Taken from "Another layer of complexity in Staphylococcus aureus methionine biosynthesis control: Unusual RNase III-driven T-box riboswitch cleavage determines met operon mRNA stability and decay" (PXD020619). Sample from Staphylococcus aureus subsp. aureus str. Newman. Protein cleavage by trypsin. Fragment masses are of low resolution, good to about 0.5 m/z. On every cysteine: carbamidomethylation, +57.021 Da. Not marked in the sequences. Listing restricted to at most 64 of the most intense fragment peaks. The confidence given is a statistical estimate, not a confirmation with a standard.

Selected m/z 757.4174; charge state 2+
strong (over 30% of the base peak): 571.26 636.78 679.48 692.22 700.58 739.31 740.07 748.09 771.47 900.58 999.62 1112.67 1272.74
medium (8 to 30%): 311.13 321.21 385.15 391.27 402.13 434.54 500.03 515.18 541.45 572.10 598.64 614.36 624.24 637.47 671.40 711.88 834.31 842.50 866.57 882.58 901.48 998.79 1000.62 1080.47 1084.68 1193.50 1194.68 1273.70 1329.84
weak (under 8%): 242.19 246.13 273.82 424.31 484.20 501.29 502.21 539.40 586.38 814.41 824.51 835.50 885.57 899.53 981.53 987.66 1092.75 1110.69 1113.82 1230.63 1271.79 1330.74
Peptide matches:
1) IQCIVEAEHLK(+8)R(+10) 99%
Modified residues: a heavy SILAC label on K11 and a heavy SILAC label on R12
Formula: C52[13C]12H110N14[15N]6O19S
Calculated mass: 1512.8202 Da
Precursor mass error: +0.1 ppm
Backbone bonds with an ion: 10 of 11
From protein: Guanylate kinase (gmk, P65219)
Taxon: Staphylococcus aureus
Observed mass: 1512.820 Da
Order not shown by the fragments: I1-Q2
Fragment annotation: b2 242.19; y2 321.21; b3-NH3 385.15; b3 402.13; y3 434.54; b4 515.18; y4 571.26; y4 13C 572.10; a5 586.38; b5 614.36; y10^2+ 636.78; y5 700.58; precursor-H2O^2+ 748.09; y6 771.47; b7 814.41; y7-H2O 882.58; y7 900.58; y7 13C 901.48; y8-H2O 981.53; y8 999.62; y8 13C 1000.62; b9 1080.47; y9 1112.67; y9 13C 1113.82; b10 1193.50; b10 13C 1194.68; y10 1272.74; y10 13C 1273.70; b11 1329.84; b11 13C 1330.74